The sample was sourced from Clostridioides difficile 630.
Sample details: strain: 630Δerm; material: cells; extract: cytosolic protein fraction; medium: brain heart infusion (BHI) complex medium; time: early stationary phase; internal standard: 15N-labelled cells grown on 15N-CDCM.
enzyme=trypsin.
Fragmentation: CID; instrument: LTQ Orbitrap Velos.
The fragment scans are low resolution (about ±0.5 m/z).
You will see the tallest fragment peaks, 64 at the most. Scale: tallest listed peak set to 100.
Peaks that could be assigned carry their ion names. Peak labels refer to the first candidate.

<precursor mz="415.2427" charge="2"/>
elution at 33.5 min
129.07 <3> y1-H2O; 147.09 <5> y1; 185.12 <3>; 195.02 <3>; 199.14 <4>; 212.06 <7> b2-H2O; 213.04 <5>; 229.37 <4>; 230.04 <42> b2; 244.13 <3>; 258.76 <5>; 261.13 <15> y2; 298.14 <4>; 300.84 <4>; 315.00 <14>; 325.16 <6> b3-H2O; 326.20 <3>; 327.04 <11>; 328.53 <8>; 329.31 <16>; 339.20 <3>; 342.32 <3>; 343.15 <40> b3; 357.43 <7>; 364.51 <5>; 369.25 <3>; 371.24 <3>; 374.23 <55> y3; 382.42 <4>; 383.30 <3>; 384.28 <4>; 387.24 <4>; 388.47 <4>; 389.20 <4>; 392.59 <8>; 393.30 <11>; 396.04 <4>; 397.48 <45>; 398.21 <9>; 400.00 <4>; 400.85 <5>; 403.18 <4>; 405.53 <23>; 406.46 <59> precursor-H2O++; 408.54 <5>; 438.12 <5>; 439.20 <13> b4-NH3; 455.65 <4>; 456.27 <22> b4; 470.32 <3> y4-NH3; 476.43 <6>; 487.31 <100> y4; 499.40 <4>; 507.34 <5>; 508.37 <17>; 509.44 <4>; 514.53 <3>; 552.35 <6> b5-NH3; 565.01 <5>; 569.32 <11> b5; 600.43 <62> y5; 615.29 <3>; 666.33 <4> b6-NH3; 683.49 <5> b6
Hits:
#1 DNIILNK, probability 0.98
Mass error: +0.4 ppm; Bonds covered: 5 of 6; Protein's organism: Clostridioides difficile; Observed mass: 828.471 Da; Order not fixed by the main ion series: D1-N2